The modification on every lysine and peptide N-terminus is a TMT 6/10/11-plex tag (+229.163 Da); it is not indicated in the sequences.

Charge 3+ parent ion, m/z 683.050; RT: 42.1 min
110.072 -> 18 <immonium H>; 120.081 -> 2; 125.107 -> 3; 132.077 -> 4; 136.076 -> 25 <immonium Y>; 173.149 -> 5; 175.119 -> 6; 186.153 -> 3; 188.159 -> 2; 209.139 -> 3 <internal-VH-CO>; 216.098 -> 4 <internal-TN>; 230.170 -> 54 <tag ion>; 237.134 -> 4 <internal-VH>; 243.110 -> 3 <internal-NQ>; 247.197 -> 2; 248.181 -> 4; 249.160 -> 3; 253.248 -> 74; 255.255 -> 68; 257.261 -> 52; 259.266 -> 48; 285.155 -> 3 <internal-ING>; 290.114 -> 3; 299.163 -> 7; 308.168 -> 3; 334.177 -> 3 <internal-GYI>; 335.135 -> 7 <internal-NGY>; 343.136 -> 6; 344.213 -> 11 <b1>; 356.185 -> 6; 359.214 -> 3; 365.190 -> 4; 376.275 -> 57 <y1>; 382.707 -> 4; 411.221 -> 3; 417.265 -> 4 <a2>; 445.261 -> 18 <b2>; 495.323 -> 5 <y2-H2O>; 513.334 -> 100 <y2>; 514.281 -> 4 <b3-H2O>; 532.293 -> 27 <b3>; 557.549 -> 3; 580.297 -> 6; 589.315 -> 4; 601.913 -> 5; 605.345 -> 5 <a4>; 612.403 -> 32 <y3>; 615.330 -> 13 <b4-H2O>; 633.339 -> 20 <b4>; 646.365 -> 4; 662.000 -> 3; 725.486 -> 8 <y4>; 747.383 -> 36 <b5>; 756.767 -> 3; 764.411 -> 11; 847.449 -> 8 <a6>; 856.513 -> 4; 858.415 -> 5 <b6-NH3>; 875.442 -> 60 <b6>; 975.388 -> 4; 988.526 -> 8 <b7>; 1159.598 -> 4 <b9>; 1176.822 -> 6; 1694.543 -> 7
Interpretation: NTSTNQINGYIVHK [99%]
Elemental formula: C84[13C]8H149N23[15N]2O27 | Explained intensity: 60% | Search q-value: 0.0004 | Measured neutral mass: 2046.128 Da

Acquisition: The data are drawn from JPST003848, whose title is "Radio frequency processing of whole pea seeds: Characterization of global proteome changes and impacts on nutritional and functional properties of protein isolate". Derived from Lathyrus oleraceus subsp. oleraceus. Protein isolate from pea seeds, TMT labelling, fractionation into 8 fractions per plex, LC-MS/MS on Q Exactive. The sample: material: seed protein isolate. The digestion used trypsin. Spectrometer: Q Exactive.